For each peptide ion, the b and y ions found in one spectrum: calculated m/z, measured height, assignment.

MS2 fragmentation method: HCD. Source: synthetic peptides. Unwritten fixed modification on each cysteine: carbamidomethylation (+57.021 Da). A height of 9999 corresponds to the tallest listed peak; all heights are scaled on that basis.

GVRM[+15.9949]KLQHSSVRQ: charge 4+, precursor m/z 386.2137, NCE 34
147.076 2334 [y1]
157.097 748 [b2]
288.659 133 [y5^2+]
294.668 184 [b5^2+]
303.178 3537 [y2]
313.198 2876 [b3]
322.848 228 [b8^3+]
351.210 1700 [b6^2+]
357.188 2406 [y6^2+]
402.246 5629 [y3]
413.892 206 [b11^3+]
421.217 323 [y7^2+]
460.234 851 [b4]
462.586 374 [y11^3+]
477.759 707 [y8^2+]
483.769 1516 [b8^2+]
489.278 9999 [y4]
541.807 219 [y9^2+]
570.801 207 [b10^2+]
576.310 9374 [y5]
588.329 912 [b5]
701.413 284 [b6]
713.369 2386 [y6]
841.427 279 [y7]

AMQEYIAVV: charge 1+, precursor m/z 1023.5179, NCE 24
331.143 446 [b3]
460.186 1352 [b4]
564.339 368 [y5]
623.249 4692 [b5]
736.333 6576 [b6]
807.371 9594 [b7]
906.439 9999 [b8]

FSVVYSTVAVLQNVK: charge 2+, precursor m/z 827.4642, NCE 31
147.113 2311 [y1]
235.108 3493 [b2]
246.181 726 [y2]
334.176 4589 [b3]
360.224 1660 [y3]
433.245 1994 [b4]
488.283 2007 [y4]
601.367 3913 [y5]
700.435 4440 [y6]
771.472 6933 [y7]
784.388 1251 [b7]
870.541 3166 [y8]
971.588 3730 [y9]
1058.620 8505 [y10]
1221.684 9999 [y11]
1320.752 3066 [y12]

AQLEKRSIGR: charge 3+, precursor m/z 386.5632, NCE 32
175.119 1069 [y1]
200.103 1299 [b2]
232.140 486 [y2]
294.682 528 [y5^2+]
313.187 107 [b3]
345.224 338 [y3]
358.730 4985 [y6^2+]
363.716 48 [b6^2+]
423.251 2492 [y7^2+]
432.257 1279 [y4]
479.793 9999 [y8^2+]
543.823 2284 [y9^2+]
588.358 68 [y5]

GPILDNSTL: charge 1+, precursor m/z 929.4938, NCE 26
155.081 1654 [b2]
233.150 676 [y2]
268.166 7128 [b3]
320.182 583 [y3]
381.250 4128 [b4]
434.225 543 [y4]
496.277 9311 [b5]
549.251 2976 [y5]
610.320 5414 [b6]
662.336 9999 [y6]
697.352 7294 [b7]
775.420 576 [y7]
798.399 5620 [b8]

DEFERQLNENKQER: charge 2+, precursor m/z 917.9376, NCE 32
175.119 657 [y1]
245.077 233 [b2]
304.162 82 [y2]
392.145 106 [b3]
432.220 121 [y3]
521.188 76 [b4]
560.315 94 [y4]
657.847 590 [y10^2+]
674.358 354 [y5]
677.289 207 [b5]
722.369 76 [y11^2+]
766.360 91 [b12^2+]
795.903 709 [y12^2+]
803.401 107 [y6]
805.348 102 [b6]
830.882 80 [b13^2+]
860.424 2186 [y13^2+]
917.444 570 [y7]
918.432 9999 [b7]
1030.528 191 [y8]
1032.474 94 [b8]
1158.586 231 [y9]
1161.517 159 [b9]
1275.560 68 [b10]
1403.655 45 [b11]

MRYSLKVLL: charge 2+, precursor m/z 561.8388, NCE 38
132.102 530 [y1]
245.186 2206 [y2]
288.149 705 [b2]
390.215 148 [b6^2+]
439.749 3542 [b7^2+]
451.212 228 [b3]
496.292 927 [b8^2+]
538.244 1200 [b4]
651.328 5883 [b5]
779.423 9999 [b6]
878.492 1832 [b7]

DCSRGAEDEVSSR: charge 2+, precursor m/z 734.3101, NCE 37
175.119 2571 [y1]
262.151 517 [y2]
276.065 1312 [b2]
349.183 1037 [y3]
363.097 168 [b3]
388.653 138 [b7^2+]
446.167 306 [b8^2+]
448.251 2395 [y4]
510.688 447 [b9^2+]
519.198 879 [b4]
553.265 278 [y10^2+]
576.219 108 [b5]
577.294 4707 [y5]
596.781 947 [y11^2+]
647.254 387 [b12^2+]
647.257 387 [b6]
676.797 9999 [y12^2+]
692.321 1463 [y6]
776.299 2085 [b7]
821.364 1182 [y7]
891.326 4648 [b8]
949.422 4111 [y9]
1020.369 3278 [b9]
1119.437 702 [b10]
1206.469 376 [b11]
1293.501 258 [b12]

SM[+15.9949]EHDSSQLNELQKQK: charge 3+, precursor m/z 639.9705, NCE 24
147.113 2563 [y1]
235.075 3261 [b2]
266.166 141 [y4^2+]
275.171 1771 [y2]
322.708 777 [y5^2+]
364.117 1710 [b3]
387.229 807 [y6^2+]
395.637 303 [b7^2+]
403.266 2267 [y3]
444.251 3269 [y7^2+]
459.667 3930 [b8^2+]
500.793 2651 [y8^2+]
501.176 1249 [b4]
516.209 1792 [b9^2+]
531.325 2741 [y4]
564.822 664 [y9^2+]
573.230 1861 [b10^2+]
608.338 542 [y10^2+]
616.203 1235 [b5]
637.751 6440 [b11^2+]
644.409 5019 [y5]
651.854 2428 [y11^2+]
694.293 664 [b12^2+]
703.235 575 [b6]
709.368 4787 [y12^2+]
758.323 904 [b13^2+]
773.452 3161 [y6]
777.897 7275 [y13^2+]
790.267 1113 [b7]
822.370 1073 [b14^2+]
842.418 9999 [y14^2+]
886.399 3139 [b15^2+]
887.495 5815 [y7]
918.326 5937 [b8]
1000.579 1273 [y8]
1031.410 2423 [b9]
1145.453 698 [b10]
1274.495 644 [b11]
1387.579 224 [b12]
1515.638 250 [b13]

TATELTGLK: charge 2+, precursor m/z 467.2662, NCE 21
147.113 297 [y1]
173.092 5898 [b2]
260.197 41 [y2]
274.140 482 [b3]
317.218 337 [y3]
330.700 29 [y6^2+]
381.224 1780 [y7^2+]
403.182 184 [b4]
416.742 264 [y8^2+]
418.266 566 [y4]
516.266 108 [b5]
531.350 1113 [y5]
617.314 56 [b6]
660.393 1462 [y6]
674.336 32 [b7]
761.440 9999 [y7]
787.420 74 [b8]
832.477 681 [y8]

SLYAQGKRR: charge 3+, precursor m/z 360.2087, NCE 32
175.119 9999 [y1]
201.123 972 [b2]
322.701 734 [y5^2+]
358.220 2142 [y6^2+]
439.751 6742 [y7^2+]
496.293 1583 [y8^2+]
516.336 550 [y4]

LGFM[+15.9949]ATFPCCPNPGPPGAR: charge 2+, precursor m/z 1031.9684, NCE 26
175.119 170 [y1]
318.181 310 [b3]
400.230 232 [y4]
465.217 543 [b4]
497.283 959 [y5]
536.254 363 [b5]
554.305 240 [y6]
637.301 503 [b6]
640.287 370 [y12^2+]
651.357 2220 [y7]
713.821 329 [y13^2+]
765.400 136 [y8]
784.370 1012 [b7]
862.453 1311 [y9]
873.381 100 [y16^2+]
946.916 44 [y17^2+]
1022.484 565 [y10]
1041.453 54 [b9]
1182.514 335 [y11]
1201.484 202 [b10]
1279.567 9999 [y12]
1412.580 231 [b12]
1426.635 2169 [y13]
1509.632 52 [b13]
1527.683 1258 [y14]
1566.654 106 [b14]
1598.720 696 [y15]

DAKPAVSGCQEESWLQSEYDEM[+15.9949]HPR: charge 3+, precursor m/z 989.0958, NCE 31
175.119 2355 [y1]
187.071 718 [b2]
272.172 9999 [y2]
315.166 1816 [b3]
409.231 2710 [y3]
482.203 1136 [y7^2+]
483.256 924 [b5]
507.737 698 [b10^2+]
556.266 2010 [y4]
572.259 1138 [b11^2+]
582.325 3535 [b6]
590.240 1376 [y9^2+]
654.270 740 [y10^2+]
669.357 1131 [b7]
680.296 821 [b13^2+]
685.309 4223 [y5]
710.812 633 [y11^2+]
800.336 2612 [y6]
963.399 5004 [y7]
1092.442 3332 [y8]
1143.510 865 [b11]
1179.474 8534 [y9]
1242.016 811 [y20^2+]
1272.552 1526 [b12]
1307.532 5019 [y10]
1326.060 4216 [y22^2+]
1359.584 3059 [b13]
1420.616 2612 [y11]
1545.664 744 [b14]
1658.748 856 [b15]

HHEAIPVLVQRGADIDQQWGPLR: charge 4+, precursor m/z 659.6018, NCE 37
175.119 2268 [y1]
193.132 324 [y3^2+]
221.642 151 [y4^2+]
229.119 431 [b6^3+]
238.106 139 [b4^2+]
275.125 5805 [b2]
288.203 239 [y2]
294.648 344 [b5^2+]
314.682 208 [y5^2+]
343.174 2123 [b6^2+]
385.256 2423 [y3]
392.709 406 [b7^2+]
404.168 1316 [b3]
442.277 9999 [y4]
475.205 3632 [b4]
588.289 7997 [b5]
627.331 745 [b17^3+]
628.357 9291 [y5]
640.865 276 [b11^2+]
704.894 263 [b13^2+]
756.415 2539 [y6]
762.408 2470 [b14^2+]
784.410 1815 [b7]
818.950 463 [b15^2+]
820.419 317 [y14^2+]
869.953 992 [y15^2+]
876.463 1251 [b16^2+]
884.474 1117 [y7]
897.494 673 [b8]
926.495 1673 [y16^2+]
940.492 498 [b17^2+]
976.029 509 [y17^2+]
999.501 581 [y8]
1004.522 292 [b18^2+]
1024.555 404 [y18^2+]
1097.561 253 [b19^2+]
1249.667 660 [y22^2+]